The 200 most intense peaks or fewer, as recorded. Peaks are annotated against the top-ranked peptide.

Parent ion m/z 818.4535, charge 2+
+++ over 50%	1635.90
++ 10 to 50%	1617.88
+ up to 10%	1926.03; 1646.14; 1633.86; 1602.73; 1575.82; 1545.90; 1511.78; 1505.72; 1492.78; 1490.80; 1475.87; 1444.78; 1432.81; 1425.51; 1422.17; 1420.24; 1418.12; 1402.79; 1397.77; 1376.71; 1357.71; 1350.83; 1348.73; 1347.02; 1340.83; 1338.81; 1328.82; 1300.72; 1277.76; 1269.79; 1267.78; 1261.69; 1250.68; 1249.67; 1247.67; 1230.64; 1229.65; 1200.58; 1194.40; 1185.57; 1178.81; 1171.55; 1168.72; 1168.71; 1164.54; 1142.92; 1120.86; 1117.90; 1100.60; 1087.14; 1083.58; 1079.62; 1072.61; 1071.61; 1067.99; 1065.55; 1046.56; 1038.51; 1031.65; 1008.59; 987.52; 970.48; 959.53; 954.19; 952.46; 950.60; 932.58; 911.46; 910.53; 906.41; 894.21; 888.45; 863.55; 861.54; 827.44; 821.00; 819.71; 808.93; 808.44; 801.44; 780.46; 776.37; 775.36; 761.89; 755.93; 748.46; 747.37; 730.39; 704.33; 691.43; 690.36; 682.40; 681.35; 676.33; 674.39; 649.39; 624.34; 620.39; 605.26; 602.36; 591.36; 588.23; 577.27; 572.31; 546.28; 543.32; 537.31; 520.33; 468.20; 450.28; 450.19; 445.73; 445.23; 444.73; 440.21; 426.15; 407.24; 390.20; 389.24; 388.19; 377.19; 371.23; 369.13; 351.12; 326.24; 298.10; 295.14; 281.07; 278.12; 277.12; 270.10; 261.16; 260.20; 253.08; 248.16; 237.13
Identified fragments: {"260.20": "y_2", "298.10": "b_2", "326.24": "internal-LVL", "351.12": "b_3-H2O", "369.13": "b_3", "371.23": "y_3-H2O", "388.19": "b_7²⁺", "389.24": "y_3", "390.20": "internal-LFE", "407.24": "internal-AVHV", "440.21": "a_4", "444.73": "b_8²⁺", "445.23": "internal-HAVH", "450.19": "b_4-H2O", "468.20": "b_4", "577.27": "a_5", "605.26": "b_5", "624.34": "b_11²⁺", "649.39": "y_5", "676.33": "a_6", "704.33": "b_6", "747.37": "a_7", "748.46": "y_6", "775.36": "b_7", "776.37": "b_7 isotope", "861.54": "y_7", "888.45": "b_8", "932.58": "y_8", "959.53": "a_9", "987.52": "b_9", "1031.65": "y_9", "1072.61": "a_10", "1100.60": "b_10", "1168.71": "y_10", "1229.65": "b_11-H2O", "1247.67": "b_11", "1267.78": "y_11", "1338.81": "y_12", "1376.71": "b_12", "1475.87": "y_13", "1635.90": "precursor"}
Ranked matches:
  C[Carbamidomethyl]HAVHVALVLFELK (0.99)
Modified residues: carbamidomethylation on C1
Monoisotopic mass: 1634.8967 Da
Mass error: -2.6 ppm
Backbone bonds with an ion: 12 of 13
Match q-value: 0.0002
Protein's organism: Mus musculus
Residues whose order the peaks leave open: L13-K14

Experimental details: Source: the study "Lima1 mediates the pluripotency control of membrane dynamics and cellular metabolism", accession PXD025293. Species: Mus musculus. The sample: treatment: proximity-dependent biotinylation of Lima1 interactors; extract: anti-biotin antibody enrichment of biotinylated peptides. Digestion: trypsin. Which instrument? timsTOF Pro. The peak lists were processed by MaxQuant, which moves fragments of known charge to their 1+ m/z.